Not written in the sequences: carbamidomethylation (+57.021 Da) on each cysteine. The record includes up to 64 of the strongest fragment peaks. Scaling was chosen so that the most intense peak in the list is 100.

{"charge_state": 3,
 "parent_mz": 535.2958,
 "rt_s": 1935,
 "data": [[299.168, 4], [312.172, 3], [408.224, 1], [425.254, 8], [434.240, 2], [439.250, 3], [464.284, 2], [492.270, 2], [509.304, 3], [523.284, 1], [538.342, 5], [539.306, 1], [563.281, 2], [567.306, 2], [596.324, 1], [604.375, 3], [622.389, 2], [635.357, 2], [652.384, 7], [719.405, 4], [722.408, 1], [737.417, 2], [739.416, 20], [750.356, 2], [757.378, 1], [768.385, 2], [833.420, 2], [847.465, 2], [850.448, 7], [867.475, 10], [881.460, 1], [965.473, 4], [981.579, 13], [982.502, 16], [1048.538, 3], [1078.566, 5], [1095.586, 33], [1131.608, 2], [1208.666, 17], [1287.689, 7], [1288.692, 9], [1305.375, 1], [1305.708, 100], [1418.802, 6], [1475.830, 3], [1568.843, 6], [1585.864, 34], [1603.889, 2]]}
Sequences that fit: {"QGLPILDQSNLLHR": 0.99}
PTMs: none
Calculated mass: 1602.8842 Da
Precursor mass error: -11.6 ppm
Protein match: Translation initiation factor 5A-like N-terminal domain-containing protein (PDIGIT_LOCUS13997, A0A9W4UTE0)
Protein positions: 470-483
Neutral mass: 1602.866 Da
Stretches of unproven order: H13-R14
Assignments: 299.17 b3 | 312.17 y2 | 425.25 y3 | 434.24 y7²⁺ | 439.25 PILD internal | 509.30 b5 | 538.34 y4 | 567.31 PILDQ internal | 596.32 y10-NH3²⁺ | 604.38 b6-H2O | 622.39 b6 | 635.36 y5-NH3 | 652.38 y5 | 719.41 b7-H2O | 737.42 b7 | 739.42 y6 | 847.47 b8-H2O | 850.45 y7-NH3 | 867.48 y7 | 965.47 y8-NH3 | 982.50 y8 | 1048.54 b10-H2O | 1078.57 y9-NH3 | 1095.59 y9 | 1208.67 y10 | 1288.69 y11-NH3 | 1305.71 y11 | 1418.80 y12 | 1475.83 y13 | 1603.89 precursor

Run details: Sample: Periconia digitata. Conditions of this sample: strain: Y3 (CNCM I-4278); material: mycelium. Proteins were cut into peptides with trypsin. Instrument of acquisition: timsTOF Pro.